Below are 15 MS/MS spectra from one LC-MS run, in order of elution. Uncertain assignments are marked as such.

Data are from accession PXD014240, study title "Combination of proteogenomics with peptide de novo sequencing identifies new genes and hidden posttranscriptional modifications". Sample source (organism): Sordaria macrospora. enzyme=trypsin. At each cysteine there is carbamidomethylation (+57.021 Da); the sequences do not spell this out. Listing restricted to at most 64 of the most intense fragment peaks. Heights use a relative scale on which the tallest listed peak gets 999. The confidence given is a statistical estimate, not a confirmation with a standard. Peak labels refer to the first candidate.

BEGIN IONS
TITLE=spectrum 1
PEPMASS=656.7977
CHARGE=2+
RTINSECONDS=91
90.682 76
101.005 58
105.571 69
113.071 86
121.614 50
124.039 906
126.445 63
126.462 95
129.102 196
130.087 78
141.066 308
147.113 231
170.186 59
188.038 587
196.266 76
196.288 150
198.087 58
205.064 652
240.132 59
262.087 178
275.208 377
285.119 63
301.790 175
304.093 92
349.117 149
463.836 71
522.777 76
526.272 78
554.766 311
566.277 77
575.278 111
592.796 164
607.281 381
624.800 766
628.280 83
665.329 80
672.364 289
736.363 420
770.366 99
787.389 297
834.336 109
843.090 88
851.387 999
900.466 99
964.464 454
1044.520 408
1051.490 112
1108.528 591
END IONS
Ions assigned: 129.102 = y1-H2O, 130.087 = y1-NH3, 141.066 = b2-CH4SO, 147.113 = y1, 198.087 = b3-CH4SO, 205.064 = b2, 262.087 = b3, 275.208 = y2, 285.119 = b4-CH4SO, 349.117 = b4, 554.766 = y10++, 624.800 = precursor-CH4SO++, 628.280 = y11++, 665.329 = y5, 672.364 = y6-CH4SO, 736.363 = y6, 787.389 = y7-CH4SO, 851.387 = y7, 964.464 = y8, 1051.490 = y9, 1108.528 = y10
Candidate: GM[Oxidation]GSIDAM[Oxidation]QDKK 0.99
Molecular formula: C51H89N15O21S2; Matched intensity: 61%; Bond coverage: 9 of 11; Species: Sordaria macrospora

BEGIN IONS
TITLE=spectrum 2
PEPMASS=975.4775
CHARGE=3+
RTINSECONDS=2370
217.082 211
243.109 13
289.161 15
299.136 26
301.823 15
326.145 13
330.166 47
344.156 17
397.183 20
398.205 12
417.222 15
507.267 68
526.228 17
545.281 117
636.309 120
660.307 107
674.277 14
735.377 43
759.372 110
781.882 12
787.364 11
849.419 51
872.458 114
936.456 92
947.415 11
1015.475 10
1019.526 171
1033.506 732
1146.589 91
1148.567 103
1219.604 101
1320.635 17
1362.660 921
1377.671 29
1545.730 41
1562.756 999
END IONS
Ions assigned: no assignments
Candidate: unknown

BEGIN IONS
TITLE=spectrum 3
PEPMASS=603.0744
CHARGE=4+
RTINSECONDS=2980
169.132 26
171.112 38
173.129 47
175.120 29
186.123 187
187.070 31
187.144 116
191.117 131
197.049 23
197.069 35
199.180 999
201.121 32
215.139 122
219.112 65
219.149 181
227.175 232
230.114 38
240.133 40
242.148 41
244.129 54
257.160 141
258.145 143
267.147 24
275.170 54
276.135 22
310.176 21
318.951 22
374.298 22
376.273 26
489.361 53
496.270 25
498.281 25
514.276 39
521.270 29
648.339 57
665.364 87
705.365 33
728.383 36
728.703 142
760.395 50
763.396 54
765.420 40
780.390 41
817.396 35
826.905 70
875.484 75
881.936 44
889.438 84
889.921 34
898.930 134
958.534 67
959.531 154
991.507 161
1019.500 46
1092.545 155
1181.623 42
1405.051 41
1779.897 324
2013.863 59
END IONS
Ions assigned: 186.123 = int. GK, 187.144 = int. TL-CO, 191.117 = int. FA-CO, 199.180 = a2, 215.139 = int. TL, 219.112 = int. FA, 227.175 = b2, 242.148 = int. QL, 257.160 = y2-H2O, 258.145 = y2-NH3, 275.170 = y2, 276.135 = int. FAG, 648.339 = y5-NH3, 665.364 = y5, 705.365 = y12++, 728.383 = y19+++, 780.390 = y6, 817.396 = y14-H2O++, 881.936 = y15-NH3++, 1779.897 = y15
Candidate: LIFAGKQLEDGRTLSDYNIQK 0.90
Molecular formula: C107H173N29O34; Matched intensity: 56%; Bond coverage: 6 of 20

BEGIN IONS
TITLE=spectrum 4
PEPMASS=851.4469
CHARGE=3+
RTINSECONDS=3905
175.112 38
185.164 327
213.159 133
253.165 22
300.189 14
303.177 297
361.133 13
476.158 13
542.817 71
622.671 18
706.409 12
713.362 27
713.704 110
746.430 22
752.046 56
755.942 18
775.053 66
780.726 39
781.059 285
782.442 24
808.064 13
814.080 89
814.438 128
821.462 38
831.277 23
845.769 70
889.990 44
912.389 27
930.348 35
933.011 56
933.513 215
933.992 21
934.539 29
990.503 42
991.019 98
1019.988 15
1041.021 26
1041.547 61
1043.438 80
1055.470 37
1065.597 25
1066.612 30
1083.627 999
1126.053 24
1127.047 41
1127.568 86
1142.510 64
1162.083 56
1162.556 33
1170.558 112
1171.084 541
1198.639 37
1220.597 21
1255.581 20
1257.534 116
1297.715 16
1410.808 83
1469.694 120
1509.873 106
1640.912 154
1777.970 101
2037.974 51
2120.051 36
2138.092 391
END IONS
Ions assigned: 185.164 = a2, 213.159 = b2, 300.189 = b3, 303.177 = y3, 361.133 = int. SDGT, 746.430 = y14-H2O++, 780.726 = y22+++, 814.438 = y8, 845.769 = precursor-NH3+++, 912.389 = b9, 933.011 = y17++, 990.503 = y18++, 1043.438 = b10, 1065.597 = y10-H2O, 1066.612 = y10-NH3, 1083.627 = y10, 1127.047 = y21++, 1142.510 = b11, 1162.083 = y22-NH3++, 1198.639 = y11, 1255.581 = b12, 1297.715 = y12, 1410.808 = y13, 1469.694 = b14, 1509.873 = y14, 1640.912 = y15, 1777.970 = y16, 2120.051 = y20-H2O, 2138.092 = y20
Candidate: LVSDGTDSHMVLVDLRPLSVDGAR 0.99
Molecular formula: C108H182N32O37S; Matched intensity: 59%; Bond coverage: 14 of 23; Species: Sordaria macrospora

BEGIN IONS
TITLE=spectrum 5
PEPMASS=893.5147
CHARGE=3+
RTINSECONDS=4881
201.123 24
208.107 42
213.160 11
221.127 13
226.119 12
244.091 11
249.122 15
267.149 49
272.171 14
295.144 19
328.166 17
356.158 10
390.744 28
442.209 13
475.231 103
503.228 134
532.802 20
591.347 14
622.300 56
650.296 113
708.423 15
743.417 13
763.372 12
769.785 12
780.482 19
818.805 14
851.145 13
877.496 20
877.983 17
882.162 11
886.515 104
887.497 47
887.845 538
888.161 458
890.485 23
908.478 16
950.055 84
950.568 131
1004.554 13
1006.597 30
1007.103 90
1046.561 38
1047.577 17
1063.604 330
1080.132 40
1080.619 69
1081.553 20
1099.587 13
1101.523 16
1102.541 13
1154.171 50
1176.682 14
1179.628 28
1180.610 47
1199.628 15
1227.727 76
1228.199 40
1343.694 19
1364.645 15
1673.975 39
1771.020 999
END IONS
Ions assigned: 201.123 = int. SI, 208.107 = b2-H2O, 226.119 = b2, 244.091 = int. GEG, 267.149 = int. FF-CO, 272.171 = y2, 295.144 = int. FF, 356.158 = b3-NH3, 390.744 = y7++, 442.209 = int. FFF, 503.228 = b4-NH3, 650.296 = b5-NH3, 743.417 = b13-NH3++, 763.372 = b6-NH3, 780.482 = y7, 877.496 = y17-NH3++, 887.497 = precursor-H2O+++, 887.845 = precursor-NH3+++, 890.485 = b7-H2O, 950.055 = y18++, 1006.597 = y19++, 1046.561 = y10-NH3, 1063.604 = y10, 1080.132 = y20++, 1176.682 = y11, 1673.975 = y16, 1771.020 = y17
Candidate: QPFFFLKPPSSIILPGEGPVVRPR 0.90
Molecular formula: C129H200N32O30; Matched intensity: 63%; Bond coverage: 10 of 23; Species: Sordaria macrospora

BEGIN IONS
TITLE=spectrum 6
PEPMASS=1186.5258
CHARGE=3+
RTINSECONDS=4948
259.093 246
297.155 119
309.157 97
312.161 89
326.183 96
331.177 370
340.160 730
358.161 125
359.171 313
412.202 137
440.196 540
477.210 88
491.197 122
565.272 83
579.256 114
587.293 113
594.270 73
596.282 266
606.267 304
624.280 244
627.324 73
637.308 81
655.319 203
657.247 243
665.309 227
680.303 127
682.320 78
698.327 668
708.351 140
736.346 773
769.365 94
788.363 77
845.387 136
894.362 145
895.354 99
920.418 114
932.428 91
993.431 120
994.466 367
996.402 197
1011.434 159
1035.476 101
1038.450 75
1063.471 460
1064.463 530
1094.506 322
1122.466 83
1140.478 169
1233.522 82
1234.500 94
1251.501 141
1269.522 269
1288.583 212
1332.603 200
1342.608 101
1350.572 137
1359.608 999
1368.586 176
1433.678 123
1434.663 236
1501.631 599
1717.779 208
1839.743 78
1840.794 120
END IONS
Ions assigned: 297.155 = int. PGAA, 309.157 = int. PPGG, 340.160 = a3, 358.161 = int. VEE, 359.171 = int. PGGF, 440.196 = int. PPGGM, 491.197 = y4, 596.282 = a7, 606.267 = b7-H2O, 624.280 = b7, 788.363 = y7, 845.387 = y8, 932.428 = b11, 1035.476 = a12, 1063.471 = b12, 1288.583 = b15, 1359.608 = b16, 1501.631 = y15, 1717.779 = b20, 1840.794 = y19
Candidate: FYGAGGAPPGGMPGAAPGGFPGGQPGADSNDGPTVEEVD 0.90
Molecular formula: C154H221N41O55S; Matched intensity: 42%; Bond coverage: 10 of 38; Species: Sordaria macrospora

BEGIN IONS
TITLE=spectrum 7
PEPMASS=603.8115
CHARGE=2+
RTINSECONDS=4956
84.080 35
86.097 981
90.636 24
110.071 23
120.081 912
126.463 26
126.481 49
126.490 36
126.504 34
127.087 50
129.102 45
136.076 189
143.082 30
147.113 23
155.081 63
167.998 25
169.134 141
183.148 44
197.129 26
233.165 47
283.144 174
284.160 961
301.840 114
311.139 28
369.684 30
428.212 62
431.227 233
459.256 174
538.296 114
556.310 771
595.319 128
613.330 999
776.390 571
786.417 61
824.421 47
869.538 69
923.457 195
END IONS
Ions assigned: 84.080 = Imm-K-NH3, 86.097 = Imm-L/I, 127.087 = int. GP-CO, 129.102 = y1-H2O, 136.076 = Imm-Y, 147.113 = y1, 155.081 = int. GP, 431.227 = b4, 459.256 = y5, 538.296 = y6-H2O, 556.310 = y6, 595.319 = y7-H2O, 613.330 = y7, 776.390 = y8
Candidate: GM[Oxidation]LLYGPPGTGK 0.75

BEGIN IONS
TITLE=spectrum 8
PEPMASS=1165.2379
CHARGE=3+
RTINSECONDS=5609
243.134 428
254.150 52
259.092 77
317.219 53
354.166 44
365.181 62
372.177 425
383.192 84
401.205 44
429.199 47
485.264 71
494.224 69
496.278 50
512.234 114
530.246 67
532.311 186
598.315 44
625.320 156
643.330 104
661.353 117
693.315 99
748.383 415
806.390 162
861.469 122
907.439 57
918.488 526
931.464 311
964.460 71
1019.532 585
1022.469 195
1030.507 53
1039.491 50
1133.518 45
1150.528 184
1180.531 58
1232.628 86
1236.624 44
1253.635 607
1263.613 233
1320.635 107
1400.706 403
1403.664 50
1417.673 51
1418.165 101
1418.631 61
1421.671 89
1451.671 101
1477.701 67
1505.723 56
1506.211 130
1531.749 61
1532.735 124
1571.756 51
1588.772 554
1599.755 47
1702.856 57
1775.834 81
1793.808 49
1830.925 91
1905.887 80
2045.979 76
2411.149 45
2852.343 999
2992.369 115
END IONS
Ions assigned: 243.134 = b2, 259.092 = int. EE, 317.219 = y3, 354.166 = b3-H2O, 372.177 = b3, 401.205 = int. ELGT, 429.199 = int. EELG, 485.264 = b4, 532.311 = y5, 625.320 = b6-H2O, 643.330 = b6, 661.353 = y6, 693.315 = int. PGTWNH, 748.383 = y7, 861.469 = y8, 918.488 = y9, 964.460 = y18-NH3++, 1019.532 = y10, 1253.635 = y12, 1400.706 = y13, 1417.673 = y26-NH3++, 1418.165 = y26-NH3++ iso1, 1531.749 = y14, 1532.735 = b14-NH3, 1588.772 = y15, 1775.834 = b16-NH3, 2045.979 = y19
Candidate: LEELGTPGTWNHITDQIGMFSFTGLSESQVAK 0.99
Molecular formula: C155H237N39O51S; Matched intensity: 57%; Bond coverage: 16 of 31; Species: Sordaria macrospora

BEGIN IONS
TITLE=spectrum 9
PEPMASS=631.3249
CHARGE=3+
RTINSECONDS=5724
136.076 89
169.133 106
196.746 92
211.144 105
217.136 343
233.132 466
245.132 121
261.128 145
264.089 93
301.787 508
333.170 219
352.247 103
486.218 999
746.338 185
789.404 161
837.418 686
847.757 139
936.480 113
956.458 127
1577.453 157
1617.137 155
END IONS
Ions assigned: 233.132 = a2, 261.128 = b2, 486.218 = int. PSSVD, 746.338 = b7, 837.418 = y7, 936.480 = y8, 956.458 = b9
Candidate: M[Oxidation]LPSSVDPLVSLMMVEK 0.90
Molecular formula: C82H142N18O26S3; Matched intensity: 53%; Bond coverage: 4 of 16; Species: Sordaria macrospora

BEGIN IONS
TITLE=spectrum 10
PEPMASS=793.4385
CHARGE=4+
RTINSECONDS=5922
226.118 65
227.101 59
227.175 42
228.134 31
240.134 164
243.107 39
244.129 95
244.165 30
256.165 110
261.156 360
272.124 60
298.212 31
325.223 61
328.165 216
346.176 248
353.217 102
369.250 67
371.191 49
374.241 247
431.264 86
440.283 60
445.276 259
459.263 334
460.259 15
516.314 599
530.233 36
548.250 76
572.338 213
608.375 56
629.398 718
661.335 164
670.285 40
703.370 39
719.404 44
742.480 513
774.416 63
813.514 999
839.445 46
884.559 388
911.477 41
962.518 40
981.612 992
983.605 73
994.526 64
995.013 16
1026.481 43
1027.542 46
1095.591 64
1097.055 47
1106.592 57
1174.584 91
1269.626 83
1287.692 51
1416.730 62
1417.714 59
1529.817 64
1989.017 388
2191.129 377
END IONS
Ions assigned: 227.175 = int. II, 228.134 = int. LN, 240.134 = int. PAA, 243.107 = int. GAN, 244.129 = y2-NH3, 256.165 = int. VVG, 261.156 = y2, 272.124 = int. VGD, 298.212 = int. AIL, 328.165 = int. PTF-H2O, 346.176 = int. PTF, 353.217 = int. PAAI, 369.250 = int. AAIL, 371.191 = int. VGDV, 374.241 = y3, 445.276 = y4, 459.263 = int. PTFI, 516.314 = y5, 530.233 = b5-H2O, 548.250 = b5, 629.398 = y6, 661.335 = b6, 742.480 = y7, 774.416 = b7, 813.514 = y8, 884.559 = y9, 981.612 = y10, 994.526 = b19-NH3++
Candidate: AMPTFIIFKDGEKVGDVVGANPAAILAALNK 0.90
Molecular formula: C145H236N36O41S; Matched intensity: 75%; Bond coverage: 12 of 30; Species: Sordaria macrospora

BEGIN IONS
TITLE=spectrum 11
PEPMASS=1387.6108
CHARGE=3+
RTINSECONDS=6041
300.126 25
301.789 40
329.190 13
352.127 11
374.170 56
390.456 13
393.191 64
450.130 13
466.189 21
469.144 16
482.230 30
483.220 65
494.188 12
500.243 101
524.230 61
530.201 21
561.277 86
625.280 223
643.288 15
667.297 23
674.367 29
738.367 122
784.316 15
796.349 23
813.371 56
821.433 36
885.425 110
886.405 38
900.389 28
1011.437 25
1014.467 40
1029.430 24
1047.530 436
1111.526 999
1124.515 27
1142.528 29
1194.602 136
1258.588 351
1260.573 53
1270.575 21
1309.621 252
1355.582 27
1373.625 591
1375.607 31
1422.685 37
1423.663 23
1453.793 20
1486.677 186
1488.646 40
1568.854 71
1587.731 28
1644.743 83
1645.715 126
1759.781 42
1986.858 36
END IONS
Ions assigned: 300.126 = int. GQN, 329.190 = y3-CH4SO, 374.170 = int. FPE, 393.191 = y3, 482.230 = b5-H2O, 483.220 = b5-NH3, 500.243 = b5, 524.230 = y4, 561.277 = y5-CH4SO, 625.280 = y5, 643.288 = int. PSESEL, 667.297 = b7-NH3, 738.367 = y6, 796.349 = b8-NH3, 813.371 = b8, 821.433 = y7-CH4SO, 885.425 = y7, 900.389 = b9, 1011.437 = b10-H2O, 1014.467 = y8, 1029.430 = b10, 1111.526 = y9, 1124.515 = b11-H2O, 1142.528 = b11, 1258.588 = y10, 1270.575 = b12, 1309.621 = y11-CH4SO, 1355.582 = y11-H2O, 1373.625 = y11, 1486.677 = y12, 1587.731 = y13, 1644.743 = y14, 1645.715 = b15, 1759.781 = b16
Candidate: SLGQNPSESELQDM[Oxidation]INEVDADNNGTIDFPEFLTMM[Oxidation]AR 0.85 / SLGQNPSESELQDM[Oxidation]INEVDADNNGTIDFPEFLTM[Oxidation]MAR 0.05
Positional isomers that this scan does not fully resolve.
Molecular formula: C173H270N46O67S3; Matched intensity: 78%; Bond coverage: 20 of 36; Species: Sordaria macrospora

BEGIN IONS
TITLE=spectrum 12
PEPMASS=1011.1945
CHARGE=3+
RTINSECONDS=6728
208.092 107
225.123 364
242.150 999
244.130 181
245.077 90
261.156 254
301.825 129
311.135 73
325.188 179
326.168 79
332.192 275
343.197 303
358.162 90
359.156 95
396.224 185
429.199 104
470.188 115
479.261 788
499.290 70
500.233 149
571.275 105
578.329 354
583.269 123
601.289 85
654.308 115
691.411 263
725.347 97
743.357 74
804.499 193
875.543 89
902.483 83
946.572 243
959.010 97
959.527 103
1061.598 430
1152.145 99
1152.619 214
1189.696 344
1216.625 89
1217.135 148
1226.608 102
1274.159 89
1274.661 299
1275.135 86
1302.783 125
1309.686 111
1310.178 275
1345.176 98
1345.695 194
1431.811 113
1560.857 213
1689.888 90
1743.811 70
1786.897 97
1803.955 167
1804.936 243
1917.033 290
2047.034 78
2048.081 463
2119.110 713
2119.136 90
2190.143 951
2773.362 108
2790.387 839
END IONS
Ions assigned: 225.123 = b2-NH3, 242.150 = b2, 244.130 = y2-NH3, 245.077 = int. DE, 261.156 = y2, 325.188 = b3-H2O, 326.168 = b3-NH3, 332.192 = y3, 343.197 = b3, 358.162 = int. DEL, 359.156 = int. TAAD, 396.224 = b4-H2O, 429.199 = int. ADEL, 479.261 = y4, 578.329 = y5, 583.269 = b6-NH3, 691.411 = y6, 804.499 = y7, 875.543 = y8, 902.483 = y16++, 946.572 = y9, 959.010 = y17++, 1061.598 = y10, 1189.696 = y11, 1216.625 = y22++, 1217.135 = y22++ iso1, 1274.159 = y23++, 1302.783 = y12, 1309.686 = y24++, 1310.178 = y24++ iso1, 1345.176 = y25++, 1431.811 = y13, 1560.857 = y14, 1689.888 = y15, 1786.897 = y16-NH3, 1803.955 = y16, 1917.033 = y17, 2048.081 = y18, 2119.110 = y19, 2190.143 = y20, 2773.362 = y26-NH3, 2790.387 = y26
Candidate: LQTAADELAAMLNEEELKDAALLVFANK 0.99
Molecular formula: C133H219N33O45S; Matched intensity: 81%; Bond coverage: 24 of 27; Species: Sordaria macrospora

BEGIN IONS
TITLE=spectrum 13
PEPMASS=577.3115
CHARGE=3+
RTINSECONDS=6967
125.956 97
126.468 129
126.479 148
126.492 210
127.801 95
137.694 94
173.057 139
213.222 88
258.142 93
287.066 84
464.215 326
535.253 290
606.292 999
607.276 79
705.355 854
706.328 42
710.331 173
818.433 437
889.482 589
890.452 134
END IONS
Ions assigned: 173.057 = b2, 258.142 = y2-H2O, 464.215 = y4, 535.253 = y5, 606.292 = y6, 705.355 = y7, 818.433 = y8, 889.482 = y9
Candidate: DGSGVGAALIALVAAGMEK 0.90
Molecular formula: C74H128N20O25S; Matched intensity: 73%; Bond coverage: 7 of 18; Species: Sordaria macrospora

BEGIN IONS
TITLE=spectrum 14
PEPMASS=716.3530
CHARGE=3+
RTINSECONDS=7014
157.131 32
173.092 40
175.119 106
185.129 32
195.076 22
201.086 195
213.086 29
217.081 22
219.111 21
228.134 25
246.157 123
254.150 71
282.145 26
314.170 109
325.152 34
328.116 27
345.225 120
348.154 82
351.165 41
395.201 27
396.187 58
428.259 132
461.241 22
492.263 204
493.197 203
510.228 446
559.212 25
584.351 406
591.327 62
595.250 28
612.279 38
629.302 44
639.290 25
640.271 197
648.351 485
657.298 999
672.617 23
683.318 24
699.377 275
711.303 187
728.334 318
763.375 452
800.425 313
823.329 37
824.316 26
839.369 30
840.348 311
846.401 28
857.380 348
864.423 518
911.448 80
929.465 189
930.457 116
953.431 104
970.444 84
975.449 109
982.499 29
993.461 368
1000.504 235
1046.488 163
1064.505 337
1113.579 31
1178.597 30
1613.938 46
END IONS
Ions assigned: 173.092 = int. AE-CO, 175.119 = y1, 185.129 = int. LA, 201.086 = int. AE, 217.081 = int. TD, 219.111 = int. FA, 228.134 = int. LN, 246.157 = y2, 254.150 = a3, 282.145 = b3, 314.170 = int. AEI, 345.225 = y3, 348.154 = int. FAE, 396.187 = b4, 428.259 = y4-CH4SO, 461.241 = int. FAEI, 492.263 = y4, 493.197 = b5-NH3, 510.228 = b5, 584.351 = y6-CH4SO, 591.327 = y5, 629.302 = a6, 639.290 = b6-H2O, 640.271 = b6-NH3, 648.351 = y6, 657.298 = b6, 699.377 = y7-CH4SO, 711.303 = b7-NH3, 728.334 = b7, 763.375 = y7, 800.425 = y8-CH4SO, 839.369 = b8-H2O, 840.348 = b8-NH3, 846.401 = y8-H2O, 857.380 = b8, 864.423 = y8, 929.465 = y9-CH4SO, 953.431 = b9-NH3, 975.449 = y9-H2O, 993.461 = y9, 1000.504 = y10-CH4SO, 1046.488 = y10-H2O, 1064.505 = y10
Candidate: [Gln->pyro-Glu]-QGLNNFAEILAETDGVM[Oxidation]VAR 0.99
Molecular formula: C92H147N25O32S; Matched intensity: 91%; Bond coverage: 16 of 19; Species: Sordaria macrospora

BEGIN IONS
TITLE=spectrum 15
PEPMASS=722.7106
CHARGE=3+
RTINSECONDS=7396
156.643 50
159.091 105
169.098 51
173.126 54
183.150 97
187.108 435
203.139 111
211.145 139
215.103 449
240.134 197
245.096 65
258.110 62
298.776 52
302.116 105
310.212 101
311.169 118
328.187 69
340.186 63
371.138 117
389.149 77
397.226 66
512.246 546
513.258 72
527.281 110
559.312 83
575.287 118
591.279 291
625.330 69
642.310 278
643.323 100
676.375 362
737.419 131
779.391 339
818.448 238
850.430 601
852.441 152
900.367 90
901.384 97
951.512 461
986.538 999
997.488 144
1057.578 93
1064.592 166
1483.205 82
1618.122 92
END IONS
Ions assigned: 159.091 = Imm-W, 187.108 = a2, 203.139 = y2, 215.103 = b2, 302.116 = int. PM[Oxidation]G, 310.212 = int. PIV, 328.187 = b3, 340.186 = int. EPI, 389.149 = int. PM[Oxidation]GS, 512.246 = int. PLWD, 513.258 = b5, 527.281 = y6-CH4SO, 591.279 = y6, 642.310 = b6, 852.441 = b8, 951.512 = b9, 1064.592 = b10
Candidate: DVLGQEPIVLPLWDPM[Oxidation]GSLA 0.90
Molecular formula: C99H156N22O30S; Matched intensity: 43%; Bond coverage: 9 of 19; Species: Sordaria macrospora